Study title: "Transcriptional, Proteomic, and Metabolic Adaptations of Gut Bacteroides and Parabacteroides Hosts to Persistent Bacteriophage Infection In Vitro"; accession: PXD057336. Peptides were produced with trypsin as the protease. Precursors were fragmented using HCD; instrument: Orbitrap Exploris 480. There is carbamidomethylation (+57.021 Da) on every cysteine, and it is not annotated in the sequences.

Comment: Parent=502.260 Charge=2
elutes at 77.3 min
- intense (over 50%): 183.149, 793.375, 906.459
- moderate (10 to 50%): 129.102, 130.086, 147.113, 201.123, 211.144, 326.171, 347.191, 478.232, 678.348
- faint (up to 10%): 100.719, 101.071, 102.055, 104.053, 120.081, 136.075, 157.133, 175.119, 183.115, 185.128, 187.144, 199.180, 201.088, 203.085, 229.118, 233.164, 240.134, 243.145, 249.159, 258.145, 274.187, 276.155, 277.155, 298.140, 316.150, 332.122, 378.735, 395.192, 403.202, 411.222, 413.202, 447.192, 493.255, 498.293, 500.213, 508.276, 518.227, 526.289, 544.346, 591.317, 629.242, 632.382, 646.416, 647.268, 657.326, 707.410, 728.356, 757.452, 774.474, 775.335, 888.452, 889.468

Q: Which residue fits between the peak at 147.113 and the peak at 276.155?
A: Gap: 129.042 | Match: glutamate (E) | Residue mass: 129.043

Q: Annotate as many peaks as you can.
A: y(1) (147.113), y(2) (276.155), y(3) (347.191), y(4) (478.232), y(5) (591.317), y(6) (678.348), y(7) (793.375), y(8) (906.459), b(2) (211.144), b(3) (326.171), b(4) (413.202), b(5) (526.289), b(6) (657.326), y(1)-H2O (129.102), y(1)-NH3 (130.086), y(2)-H2O (258.145), y(8)-H2O (888.452), b(4)-H2O (395.192), b(5)-H2O (508.276), a(2) (183.149), a(5) (498.293), precursor-H2O²⁺ (493.255), internal SI-H2O (183.115), internal AE (201.088), internal SI (201.123), internal MA (203.085), internal LD (229.118), internal LDS-H2O (298.140), internal LDS (316.150), internal SIMA (403.202), internal DSIM (447.192), imm. E (102.055), imm. M (104.053)

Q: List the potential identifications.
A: PLDSIMAEK (prob. 99%)

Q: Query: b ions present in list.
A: b2, b3, b4, b5 and b6.

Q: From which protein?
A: site-specific DNA-methyltransferase (adenine-specific) (GKD59_09700, A0A6I2MVL8, Parabacteroides distasonis), residues 417 to 425.